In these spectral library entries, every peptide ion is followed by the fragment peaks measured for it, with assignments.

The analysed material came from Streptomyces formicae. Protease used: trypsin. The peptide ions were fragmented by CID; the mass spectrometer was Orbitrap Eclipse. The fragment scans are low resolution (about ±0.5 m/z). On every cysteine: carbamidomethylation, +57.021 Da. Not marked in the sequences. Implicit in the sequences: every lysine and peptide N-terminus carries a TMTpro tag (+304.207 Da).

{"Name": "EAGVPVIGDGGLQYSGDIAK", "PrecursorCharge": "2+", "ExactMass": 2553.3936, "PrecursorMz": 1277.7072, "peakList": [[434.3, 9, "b1"], [451.3, 9, "y1"], [452.3, 2, "y1+i"], [505.3, 8], [522.4, 10, "y2"], [562.3, 20, "b3"], [563.3, 6, "b3+i"], [633.4, 16, "a4"], [634.4, 5], [635.5, 15, "y3"], [636.5, 5, "y3+i"], [660.4, 2], [661.4, 63, "b4"], [662.4, 24, "b4+i"], [663.4, 2], [758.6, 2], [807.5, 7, "y5"], [808.4, 3, "y5+i"], [829.5, 2, "a6"], [857.5, 16, "b6"], [858.5, 10, "b6+i"], [894.6, 9, "y6"], [895.5, 8], [947.5, 2], [948.0, 5], [970.6, 18, "b7"], [971.6, 14, "b7+i"], [972.5, 2], [1027.7, 3, "b8"], [1028.7, 3], [1057.6, 14, "y7"], [1058.6, 10, "y7+i"], [1125.9, 3], [1142.7, 38, "b9"], [1143.1, 2], [1143.7, 38], [1144.7, 6], [1163.6, 6], [1168.6, 6, "y8-NH3"], [1169.6, 4, "y8-NH3+i"], [1185.7, 6, "y8"], [1186.7, 6], [1199.7, 3, "b10"], [1200.7, 2, "b10+i"], [1225.6, 4], [1226.2, 3], [1255.2, 2], [1256.6, 2, "b11"], [1257.7, 2], [1259.7, 2], [1260.3, 3], [1260.7, 2], [1299.8, 2], [1355.8, 2], [1356.7, 4], [1369.8, 6, "b12"], [1370.7, 7], [1373.7, 2], [1394.7, 2], [1395.8, 2, "y11-NH3"], [1412.8, 44, "y11"], [1413.8, 60], [1414.8, 10], [1443.8, 2], [1444.7, 3], [1497.9, 6, "b13"], [1498.9, 13], [1499.9, 3], [1527.6, 2], [1527.9, 3, "y12"], [1528.8, 5], [1529.8, 2], [1567.7, 2], [1584.8, 22, "y13"], [1585.4, 2], [1585.8, 45], [1586.8, 7], [1634.0, 2], [1660.9, 5, "b14"], [1661.9, 11], [1662.9, 2], [1697.9, 8, "y14"], [1698.9, 19], [1699.9, 7], [1747.9, 2, "b15"], [1749.0, 5], [1798.0, 2], [1806.0, 2], [1876.0, 2, "y16-H2O"], [1877.0, 7, "y16-NH3"], [1878.0, 3, "y16-NH3+i"], [1894.0, 29, "y16"], [1895.0, 100], [1896.0, 28], [1896.7, 2], [1919.9, 8, "b17"], [1921.0, 19], [1921.8, 2], [1922.1, 3], [1994.0, 3]]}
Estimated probability: 99%

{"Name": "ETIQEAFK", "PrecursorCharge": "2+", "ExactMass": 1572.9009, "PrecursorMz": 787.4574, "peakList": [[230.2, 2], [305.2, 5], [388.4, 2], [406.3, 4, "a1"], [434.2, 21, "b1"], [434.8, 3], [450.5, 2], [451.3, 38, "y1"], [452.0, 2], [452.5, 4], [486.4, 2], [507.3, 4, "a2"], [535.3, 19, "b2"], [598.4, 39, "y2"], [598.8, 2], [599.4, 2], [604.5, 3], [620.4, 4, "a3"], [630.5, 5, "b3-H2O"], [635.3, 5], [648.4, 34, "b3"], [656.0, 2], [669.4, 46, "y3"], [670.5, 5, "y3+i"], [672.0, 2], [672.9, 2], [688.9, 2], [730.9, 2], [733.2, 3], [734.9, 6], [735.3, 4], [738.7, 3], [748.4, 5, "a4"], [752.4, 56], [756.5, 3], [760.8, 5], [761.4, 2], [763.3, 2], [764.2, 2], [764.7, 2], [765.4, 12], [766.4, 3], [769.4, 7], [770.0, 3], [773.4, 3], [776.5, 24, "b4"], [777.3, 2], [778.4, 34, "prec-H2O^2"], [778.9, 13], [780.4, 4, "y4-H2O"], [798.5, 19, "y4"], [799.7, 3], [831.5, 2], [905.5, 38, "b5"], [906.5, 4, "b5+i"], [907.5, 2], [908.5, 5, "y5-H2O"], [909.5, 11, "y5-NH3"], [926.6, 38, "y5"], [927.6, 2, "y5+i"], [936.8, 2], [958.5, 3, "b6-H2O"], [960.8, 2], [976.5, 41, "b6"], [977.5, 6, "b6+i"], [980.6, 2], [981.8, 2], [1039.6, 18, "y6"], [1040.5, 3, "y6+i"], [1095.6, 4, "a7"], [1123.7, 47, "b7"], [1124.5, 6, "b7+i"], [1124.9, 2], [1140.4, 3], [1140.7, 41, "y7"], [1141.1, 3], [1141.7, 10], [1189.4, 2], [1269.8, 10], [1270.7, 3], [1341.7, 9], [1342.7, 5], [1344.8, 22], [1395.7, 3], [1396.9, 3], [1398.8, 5], [1400.8, 5], [1401.7, 3], [1412.8, 24], [1413.8, 100], [1414.8, 28], [1415.8, 30], [1416.8, 59], [1417.8, 54], [1418.8, 56], [1419.8, 48], [1420.7, 9], [1442.8, 4], [1444.8, 2], [1447.9, 2]]}
Estimated probability: 99%

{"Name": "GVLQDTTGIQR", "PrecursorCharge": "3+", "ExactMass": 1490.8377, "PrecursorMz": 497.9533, "peakList": [[175.1, 6, "y1"], [242.1, 4], [244.1, 7], [287.7, 22, "y5^2 or b3^2"], [288.1, 4], [296.1, 4], [299.7, 4], [300.3, 5], [303.2, 7, "y2"], [338.1, 5], [351.7, 22], [352.1, 3], [362.7, 4], [363.7, 8], [364.1, 17], [377.1, 4], [386.7, 12], [387.2, 3], [396.2, 5], [399.2, 13, "y3-NH3"], [399.7, 7], [400.2, 10], [409.2, 10, "b5^2"], [409.7, 6], [416.2, 9, "y3"], [418.4, 4], [427.2, 4], [428.3, 4], [438.2, 8], [438.7, 4], [439.7, 5], [442.2, 5], [445.1, 12], [445.8, 10], [447.2, 4], [449.0, 5], [450.8, 30, "b6-H2O^2 or y8-H2O^2"], [451.3, 18], [453.7, 4], [457.6, 5], [459.0, 6], [459.8, 58, "y8^2 or b6^2"], [460.3, 12], [461.3, 50, "b2"], [462.2, 13, "b2+i"], [462.7, 10], [463.1, 19], [467.6, 3], [468.8, 3], [471.5, 18], [471.9, 7], [473.3, 54, "y4"], [474.2, 6, "y4+i"], [475.4, 6], [477.3, 19], [478.4, 5], [479.1, 7], [479.9, 18], [480.5, 10], [481.2, 4], [482.3, 4], [483.1, 7], [483.7, 8], [485.5, 5], [485.9, 64], [486.3, 100], [486.8, 8], [487.4, 3], [488.2, 5], [488.7, 19], [489.3, 8], [489.7, 5], [491.9, 28], [492.4, 12], [507.2, 6], [508.1, 4], [510.3, 6], [516.3, 5, "y9^2"], [529.9, 21, "b8-H2O^2"], [548.3, 4], [574.4, 79, "y5 or b3"], [575.5, 14], [595.4, 22, "b9^2"], [598.3, 7], [599.4, 5], [610.7, 6], [614.5, 5], [659.4, 8], [659.8, 5], [675.4, 10, "y6"], [694.4, 10], [702.4, 8, "b4"], [702.7, 6], [765.4, 7], [766.5, 6], [772.4, 18, "y7-H2O"], [773.3, 5, "y7-H2O+i"], [790.4, 30, "y7"], [791.4, 5, "y7+i"], [817.5, 8, "b5"]]}
Estimated probability: 99%

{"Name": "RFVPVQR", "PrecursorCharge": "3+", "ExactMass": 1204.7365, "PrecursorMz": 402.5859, "peakList": [[175.1, 27, "y1"], [231.2, 29, "b1^2"], [231.7, 4], [250.1, 12, "y4^2"], [251.0, 3], [269.0, 6], [286.1, 4], [290.7, 4], [296.1, 4], [304.6, 16], [305.3, 7], [310.5, 3], [323.2, 9], [325.1, 5], [331.7, 10], [334.2, 5], [340.2, 11], [340.9, 3], [345.7, 11], [347.5, 4], [353.5, 4], [354.2, 28, "b3^2"], [354.8, 4], [356.3, 4], [357.2, 4], [361.9, 3], [362.3, 7], [363.5, 4], [364.2, 4], [366.8, 6], [367.7, 5], [372.3, 4], [378.0, 5], [380.7, 4], [382.7, 4], [383.6, 4], [384.2, 4], [384.7, 5], [385.2, 28, "y3-NH3"], [385.8, 13], [386.3, 3], [386.8, 5], [387.2, 4], [387.8, 18], [388.3, 4], [388.6, 27], [390.4, 5], [391.2, 9], [392.2, 4], [393.6, 38], [394.2, 9], [396.6, 79, "prec-H2O^3"], [412.2, 4], [419.2, 3], [420.2, 16], [420.8, 8], [438.3, 13], [444.4, 9], [451.4, 9], [452.3, 46, "b5^2"], [452.8, 12], [461.4, 6, "b1"], [488.8, 3], [498.4, 3], [499.3, 63, "y4"], [500.3, 13, "y4+i"], [502.3, 13], [502.9, 8], [507.0, 4], [514.7, 5], [515.5, 7], [515.9, 5], [516.3, 91, "b6^2"], [516.8, 40], [517.4, 17], [522.9, 26], [523.3, 66], [523.8, 42], [524.3, 31], [524.8, 49], [525.3, 97], [525.8, 100], [526.3, 79], [526.9, 21], [537.3, 12], [537.8, 18], [538.2, 14], [538.7, 12], [539.3, 15], [539.8, 16], [540.4, 18], [540.8, 11], [591.4, 23], [594.9, 9], [598.4, 8, "y5"], [649.4, 5], [667.3, 20], [690.4, 6], [745.5, 13, "y6"], [746.5, 3, "y6+i"]]}
Estimated probability: 90%

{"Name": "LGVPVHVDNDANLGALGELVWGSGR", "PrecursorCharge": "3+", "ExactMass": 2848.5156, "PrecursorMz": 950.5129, "peakList": [[376.2, 10, "y4"], [418.2, 10, "b1"], [454.3, 27, "b6^2"], [454.7, 17], [475.4, 9, "b2"], [503.9, 11, "b7^2"], [546.3, 10, "a3"], [561.3, 20, "b8^2"], [562.1, 67, "y5"], [563.1, 9, "y5+i"], [563.4, 13], [574.4, 43, "b3"], [661.3, 30, "y6"], [662.4, 12, "y6+i"], [675.9, 50, "b10^2"], [676.4, 33], [711.4, 21, "b11^2"], [711.8, 20], [751.1, 24], [754.3, 9], [760.0, 10], [768.4, 61, "b12^2"], [769.0, 66], [769.5, 22], [770.5, 45, "b5"], [771.6, 24, "b5+i"], [774.4, 24, "y7"], [811.3, 10], [816.5, 15], [816.9, 9], [824.9, 68], [825.4, 93, "b13^2"], [826.0, 33], [845.4, 15], [853.5, 36], [853.9, 42, "b14^2"], [854.5, 16], [880.5, 22], [881.0, 17], [889.0, 76], [889.5, 80, "b15^2"], [890.0, 51], [901.8, 9], [904.4, 10], [907.5, 16, "b6"], [908.5, 10, "b6+i"], [909.1, 13], [916.3, 16], [924.3, 10], [932.0, 13], [937.1, 13], [937.4, 12], [939.1, 17], [939.6, 15], [960.5, 79, "y9"], [961.5, 53, "y9+i"], [962.5, 12], [982.5, 9], [1038.6, 28, "b18^2"], [1039.1, 34], [1039.6, 17], [1063.6, 9], [1073.5, 51, "y10"], [1074.5, 37, "y10+i"], [1095.1, 23, "b19^2"], [1095.6, 49], [1096.1, 25], [1121.6, 10, "b8"], [1122.6, 12], [1125.6, 15], [1126.1, 15], [1126.6, 13], [1139.0, 15, "y22^2"], [1144.7, 58], [1145.1, 86, "b20^2"], [1145.7, 50], [1201.7, 100, "y12"], [1202.6, 91, "y12+i"], [1203.6, 25], [1216.6, 12, "y24^2"], [1237.6, 11, "b21^2"], [1238.1, 23], [1238.6, 23], [1266.6, 17], [1267.2, 10], [1310.2, 9], [1314.8, 26, "y13"], [1315.8, 26, "y13+i"], [1345.7, 9], [1346.6, 10], [1347.7, 14], [1348.2, 10], [1348.6, 12], [1428.6, 13, "y14"], [1429.8, 21], [1499.8, 19, "y15"], [1500.8, 26], [1501.8, 9], [1729.8, 11], [1844.9, 17]]}
Estimated probability: 99%